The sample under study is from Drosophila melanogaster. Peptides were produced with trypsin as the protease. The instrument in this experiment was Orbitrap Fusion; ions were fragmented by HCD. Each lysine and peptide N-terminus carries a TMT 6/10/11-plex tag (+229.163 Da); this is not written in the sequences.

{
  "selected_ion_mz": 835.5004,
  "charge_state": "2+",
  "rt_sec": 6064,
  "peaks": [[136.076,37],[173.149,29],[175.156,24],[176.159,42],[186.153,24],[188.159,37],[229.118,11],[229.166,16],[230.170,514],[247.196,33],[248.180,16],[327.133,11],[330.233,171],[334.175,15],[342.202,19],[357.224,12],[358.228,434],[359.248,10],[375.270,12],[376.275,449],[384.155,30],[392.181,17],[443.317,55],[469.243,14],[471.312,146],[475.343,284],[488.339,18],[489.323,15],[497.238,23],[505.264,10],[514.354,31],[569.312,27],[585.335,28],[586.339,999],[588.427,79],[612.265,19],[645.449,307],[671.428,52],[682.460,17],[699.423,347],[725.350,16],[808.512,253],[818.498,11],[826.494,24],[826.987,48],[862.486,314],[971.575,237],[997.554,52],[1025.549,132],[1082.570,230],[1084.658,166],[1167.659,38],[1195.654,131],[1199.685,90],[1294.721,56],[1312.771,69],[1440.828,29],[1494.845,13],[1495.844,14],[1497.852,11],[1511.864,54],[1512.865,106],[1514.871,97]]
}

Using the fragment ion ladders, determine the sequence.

The precursor is at m/z 835.5004, its charge is 2+, and its neutral mass is 1668.986 Da.

y series from the C-terminal end, starting value H2O + H+ (19.018):
y1 376.275: +357.257 = K(+229.16)
y2 475.343: +99.068 = V
y3 588.427: +113.084 = L/I
y4 645.449: +57.022 = G
y5 808.512: +163.063 = Y
y6 971.575: +163.063 = Y
y7 1084.658: +113.083 = L/I
y8 1199.685: +115.027 = D
y9 1312.771: +113.086 = L/I
Whole peptide (MH+) minus the last y ion: 357.22 = Q with the terminal +229.16

b series, reading in from the N-terminus, initial value a proton (1.007):
b1 358.228: +357.221 = Q with the terminal +229.16
b2 471.312: +113.084 = L/I
b3 586.339: +115.027 = D
b4 699.423: +113.084 = L/I
b5 862.486: +163.063 = Y
b6 1025.549: +163.063 = Y
b7 1082.570: +57.021 = G
b8 1195.654: +113.084 = L/I
b9 1294.721: +99.067 = V
MH+ - H2O - last b ion: 357.26 = K(+229.16)

Peptide: QLDIYYGIVK | calculated mass: 1668.986 Da. The mass differences alone cannot distinguish L from I.

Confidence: 0.99
Fragment ions: b3 586.339 | tag ion 230.170 | y1 376.275 | b1 358.228 | b4 699.423 | b5 862.486 | y4 645.449 | y2 475.343 | y5 808.512 | y6 971.575 | b7 1082.570 | a1 330.233 | y7 1084.658 | b2 471.312 | b6 1025.549 | b8 1195.654 | y8 1199.685 | y3 588.427 | y9 1312.771 | b9 1294.721 | a2 443.317 | a6 997.554 | a4 671.428 | prec-NH3++ 826.987 | a8 1167.659 | immonium Y 136.076 | internal YYG 384.155 | b3-NH3 569.312 | prec-H2O++ 826.494 | internal IYYG 497.238 | internal LDI 342.202 | internal DIY 392.181 | internal YGI 334.175 | internal LD 229.118 | internal YY 327.133 | internal LDIY 505.264 | y1-NH3 359.248